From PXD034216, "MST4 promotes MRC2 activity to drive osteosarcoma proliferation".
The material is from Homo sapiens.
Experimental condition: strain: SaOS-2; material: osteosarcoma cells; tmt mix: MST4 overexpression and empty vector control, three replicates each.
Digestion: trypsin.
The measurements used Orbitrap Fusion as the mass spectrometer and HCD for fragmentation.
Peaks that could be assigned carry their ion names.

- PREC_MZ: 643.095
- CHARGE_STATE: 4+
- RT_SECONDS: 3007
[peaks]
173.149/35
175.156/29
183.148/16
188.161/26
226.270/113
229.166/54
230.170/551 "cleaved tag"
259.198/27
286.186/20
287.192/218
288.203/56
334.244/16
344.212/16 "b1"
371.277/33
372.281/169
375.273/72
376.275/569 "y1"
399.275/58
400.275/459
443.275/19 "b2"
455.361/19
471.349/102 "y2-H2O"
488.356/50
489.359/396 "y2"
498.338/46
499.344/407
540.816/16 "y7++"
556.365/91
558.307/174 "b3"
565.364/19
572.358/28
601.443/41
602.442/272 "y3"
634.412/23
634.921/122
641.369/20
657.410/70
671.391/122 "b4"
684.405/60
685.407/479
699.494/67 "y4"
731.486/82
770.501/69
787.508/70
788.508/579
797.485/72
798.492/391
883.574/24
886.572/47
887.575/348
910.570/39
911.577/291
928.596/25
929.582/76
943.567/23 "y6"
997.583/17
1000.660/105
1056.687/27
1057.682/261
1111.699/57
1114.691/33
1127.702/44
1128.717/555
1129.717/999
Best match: [TMT6plex]-NVDLLSDM[Oxidation]VQEHDEPILK[TMT6plex], 0.99
Matched intensity: 25%
From protein: Nucleosome assembly protein 1-like 1 (NAP1L1, P55209)
Precursor neutral mass: 2568.351 Da